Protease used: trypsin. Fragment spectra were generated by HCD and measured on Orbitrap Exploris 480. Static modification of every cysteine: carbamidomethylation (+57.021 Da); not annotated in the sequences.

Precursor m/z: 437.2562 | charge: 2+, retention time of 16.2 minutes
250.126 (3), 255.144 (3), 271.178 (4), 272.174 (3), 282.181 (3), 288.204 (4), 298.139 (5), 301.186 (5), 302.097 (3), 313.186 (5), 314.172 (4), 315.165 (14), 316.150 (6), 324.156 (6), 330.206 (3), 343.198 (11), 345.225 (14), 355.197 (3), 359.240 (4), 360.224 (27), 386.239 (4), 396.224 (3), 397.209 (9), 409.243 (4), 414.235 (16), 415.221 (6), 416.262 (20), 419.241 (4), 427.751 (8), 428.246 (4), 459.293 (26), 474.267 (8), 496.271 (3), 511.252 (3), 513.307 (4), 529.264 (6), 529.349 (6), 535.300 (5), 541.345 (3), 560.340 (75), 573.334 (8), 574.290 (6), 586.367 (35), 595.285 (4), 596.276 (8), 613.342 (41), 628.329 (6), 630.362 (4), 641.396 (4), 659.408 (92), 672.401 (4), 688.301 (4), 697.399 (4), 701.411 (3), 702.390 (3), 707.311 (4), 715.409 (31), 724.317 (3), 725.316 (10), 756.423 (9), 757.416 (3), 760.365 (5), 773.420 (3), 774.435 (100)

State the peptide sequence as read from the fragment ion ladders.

Precursor neutral mass is 872.498 Da (m/z 437.2562, charge state 2+).

Here is the y series, read from the C-terminus and starting from water plus a proton (19.018):
y? 360.224: +341.206 = a stretch of undetermined residues
y? 459.293: +99.069 = V
y? 560.340: +101.047 = T
y? 659.408: +99.068 = V
y? 774.435: +115.027 = D
Subtract the last y ion from the whole peptide (MH+): 99.07 = V

b ions in order from the N-terminus, measured from a proton (1.007):
b? 314.172: +313.165 = a stretch of undetermined residues
b? 415.221: +101.049 = T
b? 628.329: +213.108 = a gap consistent with G + R, or N + V
Mass difference, last b ion to MH+ minus H2O: 227.17 = a gap consistent with K + V

Across the two ladders, b 628.329 to the complement of y 360.224: 114.04 = N

The steps fix VDVTVN<227.17>, where a mass stands for residues that they leave open.

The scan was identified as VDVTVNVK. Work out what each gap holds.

227.17: VK, 227.163 by calculation
Total: 872.497 Da calculated, 872.498 Da from the precursor.

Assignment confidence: 99%
Marked peaks:
360.224 y3
459.293 y4
560.340 y5
659.408 y6
330.206 y6(2+)
774.435 y7
314.172 b3
415.221 b4
628.329 b6
343.198 y3-NH3
641.396 y6-H2O
756.423 y7-H2O
757.416 y7-NH3
397.209 b4-H2O
496.271 b5-H2O
428.246 prec-H2O(2+)
298.139 DVT-H2O internal
313.186 VNV internal
315.165 TVN internal
316.150 DVT internal
414.235 VTVN internal